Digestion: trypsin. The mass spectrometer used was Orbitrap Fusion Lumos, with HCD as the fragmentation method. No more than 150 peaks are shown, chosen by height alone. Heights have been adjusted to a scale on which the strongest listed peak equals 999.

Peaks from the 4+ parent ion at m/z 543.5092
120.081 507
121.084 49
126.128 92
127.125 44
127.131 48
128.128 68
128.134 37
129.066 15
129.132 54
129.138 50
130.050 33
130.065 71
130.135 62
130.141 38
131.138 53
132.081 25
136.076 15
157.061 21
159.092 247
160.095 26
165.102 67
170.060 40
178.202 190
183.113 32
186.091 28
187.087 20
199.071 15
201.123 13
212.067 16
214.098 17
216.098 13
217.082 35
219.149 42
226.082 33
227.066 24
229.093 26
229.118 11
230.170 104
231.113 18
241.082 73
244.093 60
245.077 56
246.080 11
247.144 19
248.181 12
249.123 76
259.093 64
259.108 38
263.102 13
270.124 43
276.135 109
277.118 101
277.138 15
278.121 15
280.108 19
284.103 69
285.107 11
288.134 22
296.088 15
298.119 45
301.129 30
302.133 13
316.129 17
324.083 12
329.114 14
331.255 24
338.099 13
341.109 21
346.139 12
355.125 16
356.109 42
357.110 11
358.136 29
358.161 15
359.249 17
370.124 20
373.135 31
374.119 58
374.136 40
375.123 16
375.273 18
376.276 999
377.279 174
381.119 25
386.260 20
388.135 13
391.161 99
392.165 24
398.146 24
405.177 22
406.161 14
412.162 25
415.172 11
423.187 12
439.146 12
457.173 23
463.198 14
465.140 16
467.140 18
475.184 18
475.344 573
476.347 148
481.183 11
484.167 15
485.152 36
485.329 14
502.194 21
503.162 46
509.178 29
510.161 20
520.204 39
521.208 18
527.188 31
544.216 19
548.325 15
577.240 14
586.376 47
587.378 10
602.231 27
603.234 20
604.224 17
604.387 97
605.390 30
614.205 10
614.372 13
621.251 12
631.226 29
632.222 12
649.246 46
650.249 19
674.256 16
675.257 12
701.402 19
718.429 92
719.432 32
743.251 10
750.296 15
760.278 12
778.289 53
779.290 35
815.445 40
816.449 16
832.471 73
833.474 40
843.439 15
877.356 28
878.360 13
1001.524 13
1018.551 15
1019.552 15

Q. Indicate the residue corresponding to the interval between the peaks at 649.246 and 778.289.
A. The difference is 129.043, which corresponds to glutamate (E), residue mass 129.043.

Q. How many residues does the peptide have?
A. It has 15 residues.

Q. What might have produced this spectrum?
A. FQDEEEVFEWNNEVK(+229.16)
Match probability: 99%

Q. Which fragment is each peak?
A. 376.276 (y1) | 475.344 (y2) | 604.387 (y3) | 718.429 (y4) | 832.471 (y5) | 1018.551 (y6) | 276.135 (b2) | 391.161 (b3) | 520.204 (b4) | 649.246 (b5) | 778.289 (b6) | 877.356 (b7) | 359.249 (y1-NH3) | 586.376 (y3-H2O) | 701.402 (y4-NH3) | 815.445 (y5-NH3) | 1001.524 (y6-NH3) | 259.108 (b2-NH3) | 374.136 (b3-NH3) | 502.194 (b4-H2O) | 632.222 (b5-NH3) | 760.278 (b6-H2O) | 621.251 (a5) | 750.296 (a6) | 201.123 (EV-CO internal) | 216.098 (QD-CO internal) | 217.082 (DE-CO internal) | 219.149 (VF-CO internal) | 227.066 (DE-H2O internal) | 229.093 (NN internal) | 229.118 (EV internal) | 241.082 (EE-H2O internal) | 244.093 (QD internal) | 245.077 (DE internal) | 247.144 (VF internal) | 249.123 (FE-CO internal) | 259.093 (EE internal) | 277.118 (FE internal) | 288.134 (EW-CO internal) | 298.119 (EW-H2O internal) | 301.129 (WN internal) | 316.129 (EW internal) | 355.125 (QDE-H2O internal) | 356.109 (DEE-H2O internal) | 358.136 (NNE internal) | 358.161 (EEV internal) | 370.124 (EEE-H2O internal) | 373.135 (QDE internal) | 374.119 (DEE internal) | 388.135 (EEE internal) | 415.172 (WNN internal) | 463.198 (FEW internal) | 503.162 (DEEE internal) | 544.216 (EWNN internal) | 577.240 (FEWN internal) | 120.081 (imm(F)) | 159.092 (imm(W)) | 230.170 (intact tag) | 126.128 (tag reporter) | 127.125 (tag reporter) | 127.131 (tag reporter) | 128.128 (tag reporter) | 128.134 (tag reporter) | 129.132 (tag reporter) | 129.138 (tag reporter) | 130.135 (tag reporter) | 130.141 (tag reporter) | 131.138 (tag reporter) | 121.084 (imm(F)+i) | 160.095 (imm(W)+i) | 246.080 (DE internal+i) | 277.138 (b2+i) | 278.121 (FE internal+i) | 302.133 (WN internal+i) | 357.110 (DEE-H2O internal+i) | 375.123 (DEE internal+i) | 377.279 (y1+i) | 392.165 (b3+i) | 476.347 (y2+i) | 521.208 (b4+i) | 587.378 (y3-H2O+i) | 605.390 (y3+i) | 650.249 (b5+i) | 719.432 (y4+i) | 779.290 (b6+i) | 816.449 (y5-NH3+i) | 833.474 (y5+i) | 878.360 (b7+i) | 1019.552 (y6+i)

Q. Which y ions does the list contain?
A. y1, y2, y3, y4, y5 and y6.

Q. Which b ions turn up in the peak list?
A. b2, b3, b4, b5, b6 and b7.